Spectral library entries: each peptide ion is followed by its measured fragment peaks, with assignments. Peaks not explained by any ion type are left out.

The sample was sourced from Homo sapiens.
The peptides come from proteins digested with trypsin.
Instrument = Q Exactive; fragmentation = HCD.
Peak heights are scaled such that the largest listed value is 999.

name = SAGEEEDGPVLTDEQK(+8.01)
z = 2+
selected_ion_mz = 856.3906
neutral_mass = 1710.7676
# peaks
102.0553[164] (immonium E)
131.0814[461] (a2)
137.1162[476] (y1-18)
159.0763[924] (b2)
187.0707[999] (GE internal)
216.0975[845] (b3)
241.0820[252] (EE-18 internal)
259.0918[255] (EE internal)
266.1583[126] (y2-17)
283.1843[201] (y2)
316.1131[244] (GEE internal)
345.1401[201] (b4)
394.2173[155] (y3-18)
628.2973[753] (y5)
741.3843[868] (y6)
937.4943[248] (y8)
994.5192[653] (y9)
1109.5479[164] (y10)
1238.6144[175] (y11)
$$$$
Reliability: 99%